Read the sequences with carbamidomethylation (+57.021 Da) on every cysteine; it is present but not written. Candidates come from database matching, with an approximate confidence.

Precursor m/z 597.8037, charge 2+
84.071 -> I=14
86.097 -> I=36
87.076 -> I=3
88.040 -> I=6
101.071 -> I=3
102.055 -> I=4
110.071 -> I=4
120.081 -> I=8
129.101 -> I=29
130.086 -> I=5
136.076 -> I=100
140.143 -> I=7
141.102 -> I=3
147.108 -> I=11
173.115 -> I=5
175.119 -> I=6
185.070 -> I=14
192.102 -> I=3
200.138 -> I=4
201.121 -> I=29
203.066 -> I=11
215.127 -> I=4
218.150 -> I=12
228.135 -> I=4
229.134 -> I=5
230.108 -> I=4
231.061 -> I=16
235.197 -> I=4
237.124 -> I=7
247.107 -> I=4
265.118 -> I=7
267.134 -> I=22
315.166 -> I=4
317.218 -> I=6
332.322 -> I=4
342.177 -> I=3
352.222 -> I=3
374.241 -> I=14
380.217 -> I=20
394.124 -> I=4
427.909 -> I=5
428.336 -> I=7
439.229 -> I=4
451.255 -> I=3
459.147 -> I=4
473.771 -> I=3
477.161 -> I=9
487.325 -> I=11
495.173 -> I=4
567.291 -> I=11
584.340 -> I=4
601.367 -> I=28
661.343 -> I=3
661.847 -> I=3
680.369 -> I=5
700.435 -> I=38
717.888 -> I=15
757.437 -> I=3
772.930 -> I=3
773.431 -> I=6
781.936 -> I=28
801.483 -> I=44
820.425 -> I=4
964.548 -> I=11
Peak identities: 317.218 -> y3 | 374.241 -> y4 | 487.325 -> y5 | 601.367 -> y6 | 700.435 -> y7 | 801.483 -> y8 | 964.548 -> y9 | 231.061 -> b2 | 394.124 -> b3 | 495.173 -> b4 | 129.101 -> y1-H2O | 130.086 -> y1-NH3 | 584.340 -> y6-NH3 | 473.771 -> y9-H2O++ | 477.161 -> b4-H2O | 88.040 -> a1 | 203.066 -> a2 | 200.138 -> internal NL-CO | 228.135 -> internal NL | 237.124 -> internal YT-CO | 247.107 -> internal YT-H2O | 265.118 -> internal YT | 315.166 -> internal TVN | 342.177 -> internal NLGG | 86.097 -> imm. L/I | 136.076 -> imm. Y
Candidates, best first:
* DDYTVNLGGLK, 0.99
PTMs: none
Formula: C52H83N13O19
Calculated monoisotopic mass: 1193.5928 Da
Share of listed intensity explained: 58%
Cleavages seen: 7 of 10
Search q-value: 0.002
Neutral mass: 1193.593 Da
Order not fixed by the main ion series: G9-K11

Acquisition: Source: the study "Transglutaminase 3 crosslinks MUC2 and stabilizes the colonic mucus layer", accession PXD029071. Derived from Mus musculus. Conditions of this sample: strain: C57BL/6N; material: colonic mucus, MUC2 gel band; genotype: wild type. Digestion of the proteins employed trypsin. The mass spectrometer was Q Exactive HF.